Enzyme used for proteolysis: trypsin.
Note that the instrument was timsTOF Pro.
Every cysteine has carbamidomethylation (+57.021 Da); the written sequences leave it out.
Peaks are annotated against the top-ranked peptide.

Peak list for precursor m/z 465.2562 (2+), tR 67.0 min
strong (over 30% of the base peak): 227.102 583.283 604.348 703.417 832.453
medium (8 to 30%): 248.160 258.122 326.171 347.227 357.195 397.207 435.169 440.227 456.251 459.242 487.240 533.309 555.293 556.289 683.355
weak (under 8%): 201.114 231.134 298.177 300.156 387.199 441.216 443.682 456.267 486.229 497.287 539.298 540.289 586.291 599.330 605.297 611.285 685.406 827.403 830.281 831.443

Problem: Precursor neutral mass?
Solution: (m/z − 1.00728) × 2 = 928.498 Da.

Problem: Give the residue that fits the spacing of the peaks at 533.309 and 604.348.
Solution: The interval measures 71.039 and matches alanine (A), residue mass 71.037.

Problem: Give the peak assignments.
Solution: 832.453 -> y7+, 703.417 -> y6+, 604.348 -> y5+, 227.102 -> b2+, 583.283 -> b5+, 248.160 -> y2+, 347.227 -> y3+, 326.171 -> b3+, 555.293 -> a5+, 357.195 -> int VAW, 456.251 -> precursor-H2O++, 258.122 -> int AW, 533.309 -> y4+, 397.207 -> b4+, 300.156 -> int EVA, 685.406 -> y6-H2O+, 298.177 -> a3+, 387.199 -> int WVT, 231.134 -> y2-NH3+

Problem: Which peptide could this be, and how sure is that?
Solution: PEVAWVTK 99%

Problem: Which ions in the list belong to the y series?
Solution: y2, y3, y4, y5, y6 and y7.